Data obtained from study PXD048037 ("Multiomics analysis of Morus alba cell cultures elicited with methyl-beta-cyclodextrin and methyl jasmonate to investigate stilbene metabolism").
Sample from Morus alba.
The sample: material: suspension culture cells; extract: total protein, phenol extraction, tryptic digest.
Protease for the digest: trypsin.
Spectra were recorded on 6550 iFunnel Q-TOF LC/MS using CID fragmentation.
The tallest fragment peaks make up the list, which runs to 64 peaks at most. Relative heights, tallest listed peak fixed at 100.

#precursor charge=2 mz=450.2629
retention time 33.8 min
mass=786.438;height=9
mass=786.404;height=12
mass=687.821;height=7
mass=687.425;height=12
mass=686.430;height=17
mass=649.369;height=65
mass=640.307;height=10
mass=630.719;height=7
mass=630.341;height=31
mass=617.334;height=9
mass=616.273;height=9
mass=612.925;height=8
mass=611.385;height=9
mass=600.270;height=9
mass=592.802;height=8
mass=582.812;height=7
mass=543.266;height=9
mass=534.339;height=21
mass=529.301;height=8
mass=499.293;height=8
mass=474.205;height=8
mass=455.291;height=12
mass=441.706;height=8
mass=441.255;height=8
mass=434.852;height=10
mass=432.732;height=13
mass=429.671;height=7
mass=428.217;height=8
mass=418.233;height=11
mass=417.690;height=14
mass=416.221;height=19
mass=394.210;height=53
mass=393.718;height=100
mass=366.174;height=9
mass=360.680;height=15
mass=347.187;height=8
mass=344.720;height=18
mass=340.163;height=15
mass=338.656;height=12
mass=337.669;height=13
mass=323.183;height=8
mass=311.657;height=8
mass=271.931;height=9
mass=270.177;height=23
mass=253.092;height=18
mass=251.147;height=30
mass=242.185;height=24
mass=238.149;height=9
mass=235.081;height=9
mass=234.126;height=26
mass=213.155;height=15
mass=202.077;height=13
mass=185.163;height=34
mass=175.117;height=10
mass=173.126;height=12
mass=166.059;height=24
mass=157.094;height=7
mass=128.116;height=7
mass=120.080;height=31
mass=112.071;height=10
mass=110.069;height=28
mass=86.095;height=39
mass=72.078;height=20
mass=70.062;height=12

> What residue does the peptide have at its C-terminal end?
Arginine (R).

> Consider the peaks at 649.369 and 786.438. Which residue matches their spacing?
The distance between the peaks is 137.069, which fits the residue mass of histidine (H), 137.059.

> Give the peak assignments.
y1 (175.117) | y4 (534.339) | y5 (649.369) | y6 (786.438) | y6^2 (393.718) | b2 (251.147) | b3 (366.174) | prec-H2O^2 (441.255) | V immonium (72.078) | L/I immonium (86.095) | H immonium (110.069) | F immonium (120.080)

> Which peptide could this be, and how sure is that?
IHDVFIR 0.90